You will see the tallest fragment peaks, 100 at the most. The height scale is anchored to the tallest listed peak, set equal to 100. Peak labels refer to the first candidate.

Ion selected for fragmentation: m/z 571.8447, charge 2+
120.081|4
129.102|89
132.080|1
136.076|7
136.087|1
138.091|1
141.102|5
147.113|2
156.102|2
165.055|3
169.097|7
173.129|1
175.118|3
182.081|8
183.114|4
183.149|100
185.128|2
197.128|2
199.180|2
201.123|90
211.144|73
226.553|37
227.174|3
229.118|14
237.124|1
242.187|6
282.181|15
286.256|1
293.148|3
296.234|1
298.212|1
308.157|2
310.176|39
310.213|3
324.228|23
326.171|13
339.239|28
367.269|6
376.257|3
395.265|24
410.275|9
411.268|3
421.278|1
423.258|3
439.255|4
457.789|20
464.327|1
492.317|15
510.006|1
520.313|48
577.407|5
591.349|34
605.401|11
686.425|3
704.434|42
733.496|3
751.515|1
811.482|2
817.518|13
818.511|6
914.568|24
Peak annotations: 182.081 = y1 +Y; 310.176 = y2 +K; 423.258 = y3 +I; 520.313 = y4 +P; 591.349 = y5 +A; 704.434 = y6 +I; 817.518 = y7 +I; 914.568 = y8 +P; 457.789 = y8^2+; 229.118 = b2 +DL; 326.171 = b3 +P; 439.255 = b4 +I; 293.148 = y2-NH3; 308.157 = b3-H2O; 201.123 = a2; 141.102 = internal AP-CO; 169.097 = internal AP; 183.149 = internal LP-CO; 185.128 = internal IA; 199.180 = internal II-CO; 211.144 = internal LP; 227.174 = internal II; 242.187 = internal IK; 282.181 = internal IAP; 298.212 = internal IIA; 324.228 = internal LPI; 339.239 = internal PIK; 395.265 = internal PIIA; 410.275 = internal APIK; 492.317 = internal PIIAP; 605.401 = internal PIIAPI; 136.076 = imm(Y)
Top hit: DLPIIAPIKY
Conf.: firm, 99%
Mods: none | Calculated mass: 1141.6747 Da | Error: +0.1 ppm | Share of listed intensity explained: 78% | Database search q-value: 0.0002 | Protein's organism: Fervidobacterium pennivorans | Observed mass: 1141.675 Da | Order not shown by the fragments: D1-L2

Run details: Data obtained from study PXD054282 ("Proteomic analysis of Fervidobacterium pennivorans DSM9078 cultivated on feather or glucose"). Sample from Fervidobacterium pennivorans DSM 9078. Sample details: strain: DSM 9078; genome: CP003260. Digested with trypsin. Data acquired on Orbitrap Exploris 480.